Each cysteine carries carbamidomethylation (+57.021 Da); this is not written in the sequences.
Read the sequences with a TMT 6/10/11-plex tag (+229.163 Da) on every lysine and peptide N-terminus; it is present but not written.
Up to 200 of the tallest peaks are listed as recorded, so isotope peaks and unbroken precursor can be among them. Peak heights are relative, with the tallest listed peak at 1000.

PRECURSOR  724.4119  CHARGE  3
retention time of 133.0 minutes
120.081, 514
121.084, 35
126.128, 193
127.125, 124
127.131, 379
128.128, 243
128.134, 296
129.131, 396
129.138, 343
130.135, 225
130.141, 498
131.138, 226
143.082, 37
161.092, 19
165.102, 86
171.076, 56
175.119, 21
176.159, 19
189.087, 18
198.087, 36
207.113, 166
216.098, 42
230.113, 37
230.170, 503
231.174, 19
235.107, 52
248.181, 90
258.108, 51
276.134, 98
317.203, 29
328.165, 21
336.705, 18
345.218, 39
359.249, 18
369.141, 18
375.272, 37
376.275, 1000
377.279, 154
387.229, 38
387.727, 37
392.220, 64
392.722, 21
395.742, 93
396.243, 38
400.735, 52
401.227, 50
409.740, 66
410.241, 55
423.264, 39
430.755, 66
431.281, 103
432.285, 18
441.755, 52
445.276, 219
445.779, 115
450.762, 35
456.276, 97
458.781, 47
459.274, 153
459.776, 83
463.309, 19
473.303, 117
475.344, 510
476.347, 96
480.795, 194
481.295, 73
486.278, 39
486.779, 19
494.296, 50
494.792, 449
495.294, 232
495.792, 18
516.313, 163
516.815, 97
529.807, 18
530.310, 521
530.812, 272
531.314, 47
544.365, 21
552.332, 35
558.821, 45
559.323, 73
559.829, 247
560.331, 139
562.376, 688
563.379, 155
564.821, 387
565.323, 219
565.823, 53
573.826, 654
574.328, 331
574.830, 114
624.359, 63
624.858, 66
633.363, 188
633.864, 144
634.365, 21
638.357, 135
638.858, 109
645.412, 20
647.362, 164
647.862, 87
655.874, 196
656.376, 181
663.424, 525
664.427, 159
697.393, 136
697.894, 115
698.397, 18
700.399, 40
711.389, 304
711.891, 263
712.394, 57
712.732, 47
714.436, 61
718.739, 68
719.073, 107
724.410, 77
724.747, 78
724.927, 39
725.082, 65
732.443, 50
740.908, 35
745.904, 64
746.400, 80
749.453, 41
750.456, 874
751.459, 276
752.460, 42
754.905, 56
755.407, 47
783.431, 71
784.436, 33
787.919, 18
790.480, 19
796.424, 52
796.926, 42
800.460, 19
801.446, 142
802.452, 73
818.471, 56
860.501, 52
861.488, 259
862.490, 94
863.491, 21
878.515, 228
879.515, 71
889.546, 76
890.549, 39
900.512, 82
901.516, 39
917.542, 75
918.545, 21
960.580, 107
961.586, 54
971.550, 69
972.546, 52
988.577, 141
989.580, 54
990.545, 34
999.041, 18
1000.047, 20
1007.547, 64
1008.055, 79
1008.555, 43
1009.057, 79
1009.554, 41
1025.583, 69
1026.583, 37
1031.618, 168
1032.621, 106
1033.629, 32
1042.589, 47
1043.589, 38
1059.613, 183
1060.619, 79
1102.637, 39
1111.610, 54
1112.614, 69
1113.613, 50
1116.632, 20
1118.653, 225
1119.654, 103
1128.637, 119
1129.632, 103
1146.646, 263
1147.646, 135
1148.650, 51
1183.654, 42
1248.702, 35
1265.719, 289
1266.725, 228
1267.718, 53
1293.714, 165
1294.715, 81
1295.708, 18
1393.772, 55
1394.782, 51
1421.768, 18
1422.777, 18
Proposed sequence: SRPFTVAASFQSTSVK
Estimated confidence: confident, 99%
Modified residues: only the fixed ones | Calculated monoisotopic mass: 2170.2152 Da | Backbone bonds with an ion: 14 of 15 | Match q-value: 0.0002 | Protein match: LIM domain and actin-binding protein 1 (LIMA1, Q9UHB6) | Species: Homo sapiens | Measured neutral mass: 2170.214 Da | Residues whose order the peaks leave open: F4-T5
Interpreted peaks: 120.08 -> imm F, 121.08 -> imm F isotope, 126.13 -> tag reporter, 127.13 -> tag reporter, 127.13 -> tag reporter, 128.13 -> tag reporter, 128.13 -> tag reporter, 129.13 -> tag reporter, 129.14 -> tag reporter, 130.14 -> tag reporter, 130.14 -> tag reporter, 131.14 -> tag reporter, 143.08 -> internal AA, 161.09 -> internal ST-CO, 171.08 -> internal ST-H2O, 189.09 -> internal ST, 198.09 -> internal QS-H2O, 207.11 -> internal SF-CO, 216.10 -> internal QS, 230.11 -> internal AAS, 230.17 -> intact tag, 231.17 -> intact tag isotope, 235.11 -> internal SF, 276.13 -> internal FQ, 317.20 -> b1, 359.25 -> y1-NH3, 376.28 -> y1, 377.28 -> y1 isotope, 400.74 -> b5-H2O++, 401.23 -> b5-NH3++, 409.74 -> b5++, 410.24 -> b5++ isotope, 430.76 -> y6-H2O++, 450.76 -> b6-NH3++, 456.28 -> b2-NH3, 459.27 -> b6++, 459.78 -> b6++ isotope, 473.30 -> b2, 475.34 -> y2, 476.35 -> y2 isotope, 486.28 -> b7-NH3++, 486.78 -> b7-NH3++ isotope, 494.79 -> b7++, 495.29 -> b7++ isotope, 495.79 -> b7++ 2nd isotope, 530.31 -> b8++, 530.81 -> b8++ isotope, 531.31 -> b8++ 2nd isotope, 544.37 -> y3-H2O, 562.38 -> y3, 563.38 -> y3 isotope, 564.82 -> b9-H2O++, 565.32 -> b9-H2O++ isotope, 565.82 -> b9-H2O++ 2nd isotope, 573.83 -> b9++, 574.33 -> b9++ isotope, 574.83 -> b9++ 2nd isotope, 638.36 -> b10-H2O++, 638.86 -> b10-H2O++ isotope, 645.41 -> y4-H2O, 647.36 -> b10++, 647.86 -> b10++ isotope, 663.42 -> y4, 664.43 -> y4 isotope, 700.40 -> b4-NH3, 711.39 -> b11++, 711.89 -> b11++ isotope, 712.39 -> b11++ 2nd isotope, 718.74 -> p-NH3+++, 719.07 -> p-NH3+++ isotope, 724.41 -> p+++, 724.75 -> p+++ isotope, 725.08 -> p+++ 2nd isotope, 732.44 -> y5-H2O, 745.90 -> b12-H2O++, 746.40 -> b12-H2O++ isotope, 750.46 -> y5, 751.46 -> y5 isotope, 752.46 -> y5 2nd isotope, 754.91 -> b12++, 755.41 -> b12++ isotope, 790.48 -> a5, 796.42 -> b13-H2O++, 796.93 -> b13-H2O++ isotope, 800.46 -> b5-H2O, 801.45 -> y13++, 818.47 -> b5, 860.50 -> y6-H2O, 861.49 -> y6-NH3, 862.49 -> y6-NH3 isotope, 863.49 -> y6-NH3 2nd isotope, 878.52 -> y6, 879.52 -> y6 isotope, 889.55 -> a6, 890.55 -> a6 isotope, 900.51 -> b6-NH3, 901.52 -> b6-NH3 isotope, 917.54 -> b6, 918.55 -> b6 isotope, 960.58 -> a7, 961.59 -> a7 isotope, 971.55 -> b7-NH3, 972.55 -> b7-NH3 isotope, 988.58 -> b7, 989.58 -> b7 isotope, 1025.58 -> y7, 1026.58 -> y7 isotope, 1031.62 -> a8, 1032.62 -> a8 isotope, 1033.63 -> a8 2nd isotope, 1042.59 -> b8-NH3, 1043.59 -> b8-NH3 isotope, 1059.61 -> b8, 1060.62 -> b8 isotope, 1112.61 -> y8, 1113.61 -> y8 isotope, 1118.65 -> a9, 1119.65 -> a9 isotope, 1128.64 -> b9-H2O, 1129.63 -> b9-H2O isotope, 1146.65 -> b9, 1147.65 -> b9 isotope, 1148.65 -> b9 2nd isotope, 1183.65 -> y9, 1265.72 -> a10, 1266.73 -> a10 isotope, 1267.72 -> a10 2nd isotope, 1293.71 -> b10, 1294.72 -> b10 isotope, 1295.71 -> b10 2nd isotope, 1393.77 -> a11, 1394.78 -> a11 isotope, 1421.77 -> b11, 1422.78 -> b11 isotope

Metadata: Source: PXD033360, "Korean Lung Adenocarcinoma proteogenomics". The sample is from Homo sapiens. The sample: material: lung tissue; clinical group: never-smoker lung adenocarcinoma without EGFR or ALK alteration; extract: tryptic peptides, high-pH reversed-phase fraction, global proteome; fraction: 17. Digest: trypsin. MS/MS on Q Exactive, fragmentation by HCD.